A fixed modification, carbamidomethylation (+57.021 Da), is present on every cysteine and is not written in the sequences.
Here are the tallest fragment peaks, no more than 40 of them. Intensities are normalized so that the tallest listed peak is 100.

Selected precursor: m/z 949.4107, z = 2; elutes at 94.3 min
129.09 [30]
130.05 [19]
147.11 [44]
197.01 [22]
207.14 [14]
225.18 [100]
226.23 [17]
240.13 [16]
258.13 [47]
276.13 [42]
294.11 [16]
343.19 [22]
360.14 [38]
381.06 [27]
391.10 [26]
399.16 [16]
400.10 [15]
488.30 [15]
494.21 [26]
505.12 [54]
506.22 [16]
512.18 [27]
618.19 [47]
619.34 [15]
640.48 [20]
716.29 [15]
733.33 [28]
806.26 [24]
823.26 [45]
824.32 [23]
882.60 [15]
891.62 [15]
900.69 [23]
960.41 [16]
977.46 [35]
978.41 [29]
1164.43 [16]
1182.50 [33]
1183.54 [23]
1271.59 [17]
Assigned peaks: y1 +K (147.11); y2 +E (276.13); y3 +D (391.10); y4 +N (505.12); y5 +I (618.19); y6 +D (733.33); y8 +PF (977.46); b2 +HS (225.18); b4 +SS (399.16); b5 +L (512.18); b6 +Q (640.48); y1-H2O (129.09); y2-H2O (258.13); y4-NH3 (488.30); y6-NH3 (716.29); y8-NH3 (960.41); b2-H2O (207.14); b3-H2O (294.11); b4-H2O (381.06); b5-H2O (494.21); b8-H3PO4 (823.26); b11-H3PO4 (1182.50); a2 (197.01); parent-H3PO4^2 (900.69); y4 iso1 (506.22); y5 iso1 (619.34); b8-H3PO4 iso1 (824.32); b11-H3PO4 iso1 (1183.54)
Candidate sequences: {"HSSSLQS[Phospho]NPFDINDEK": "very high"}
Chemical formula: C76H117N22O33P
Monoisotopic mass: 1896.7891 Da
Bonds covered: 11 of 15
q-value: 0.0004
Source protein: Vacuolar membrane protein YNL058C (YNL058C, P53947)
Stretches of unproven order: H1-S2, S7-N8, P9-F10

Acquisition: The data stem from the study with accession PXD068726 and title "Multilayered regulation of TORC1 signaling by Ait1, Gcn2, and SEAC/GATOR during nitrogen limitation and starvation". This one is from Saccharomyces cerevisiae. The digest was prepared with trypsin. Acquisition was done on Orbitrap Fusion Lumos. Fragment masses are of low resolution, good to about 0.5 m/z.